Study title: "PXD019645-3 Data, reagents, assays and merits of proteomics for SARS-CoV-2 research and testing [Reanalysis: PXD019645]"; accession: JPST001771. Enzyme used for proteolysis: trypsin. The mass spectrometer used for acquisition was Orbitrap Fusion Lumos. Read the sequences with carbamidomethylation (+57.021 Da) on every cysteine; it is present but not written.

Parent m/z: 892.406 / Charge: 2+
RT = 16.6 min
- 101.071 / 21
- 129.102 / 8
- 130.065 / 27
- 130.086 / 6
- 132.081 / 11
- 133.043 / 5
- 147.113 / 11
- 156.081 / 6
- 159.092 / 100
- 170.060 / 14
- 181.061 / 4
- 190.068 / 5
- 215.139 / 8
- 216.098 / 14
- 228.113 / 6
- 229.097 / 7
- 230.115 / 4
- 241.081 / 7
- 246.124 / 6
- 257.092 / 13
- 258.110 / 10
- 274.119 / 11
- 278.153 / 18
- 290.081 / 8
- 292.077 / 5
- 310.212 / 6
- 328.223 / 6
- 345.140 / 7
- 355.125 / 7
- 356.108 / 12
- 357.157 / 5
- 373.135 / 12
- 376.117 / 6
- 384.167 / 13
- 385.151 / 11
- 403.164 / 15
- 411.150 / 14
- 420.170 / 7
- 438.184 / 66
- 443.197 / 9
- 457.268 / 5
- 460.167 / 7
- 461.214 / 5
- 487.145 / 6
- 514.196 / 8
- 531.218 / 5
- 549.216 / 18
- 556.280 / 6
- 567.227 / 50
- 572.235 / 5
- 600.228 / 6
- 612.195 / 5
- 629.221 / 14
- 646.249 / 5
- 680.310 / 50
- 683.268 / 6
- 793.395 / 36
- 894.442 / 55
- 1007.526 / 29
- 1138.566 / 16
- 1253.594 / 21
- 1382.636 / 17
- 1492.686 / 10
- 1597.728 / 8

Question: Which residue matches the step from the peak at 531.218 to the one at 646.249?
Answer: They sit 115.031 apart, and that matches aspartate (D) (residue mass 115.027).

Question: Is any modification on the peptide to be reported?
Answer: No, none.

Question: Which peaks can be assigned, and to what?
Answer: 147.113 (y1 +K), 278.153 (y2 +M), 438.184 (y3 +C), 567.227 (y4 +E), 680.310 (y5 +L), 793.395 (y6 +L), 894.442 (y7 +T), 1007.526 (y8 +L), 1138.566 (y9 +M), 1253.594 (y10 +D), 1382.636 (y11 +E), 1597.728 (y13 +SQ), 274.119 (b2 +WS), 531.218 (b4 +QE), 646.249 (b5 +D), 129.102 (y1-H2O), 130.086 (y1-NH3), 420.170 (y3-H2O), 549.216 (y4-H2O), 1492.686 (y12-H2O), 384.167 (b3-H2O), 385.151 (b3-NH3), 514.196 (b4-NH3), 629.221 (b5-NH3), 246.124 (a2), 215.139 (internal LT), 216.098 (internal SQ), 230.115 (internal QE-CO), 258.110 (internal QE), 290.081 (internal EC), 292.077 (internal CM), 310.212 (internal LTL-H2O), 328.223 (internal LTL), 345.140 (internal SQE), 355.125 (internal QED-H2O), 373.135 (internal QED), 376.117 (internal EDM), 403.164 (internal LEC), 457.268 (internal TLLE), 460.167 (internal SQED), 101.071 (Q immonium), 133.043 (C(cam) immonium), 159.092 (W immonium)

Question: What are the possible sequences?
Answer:
1. WSQEDMLTLLECMK, secure, 99%

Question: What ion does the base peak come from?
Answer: At m/z 159.092: W immonium, corresponding to the immonium ion of tryptophan.

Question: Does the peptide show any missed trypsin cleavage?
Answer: The peptide contains none.

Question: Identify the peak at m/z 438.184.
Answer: The m/z 438.184 peak is y3, meaning the last 3 residues (CMK), charge 1+.

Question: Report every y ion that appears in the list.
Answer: y1, y2, y3, y4, y5, y6, y7, y8, y9, y10, y11 and y13.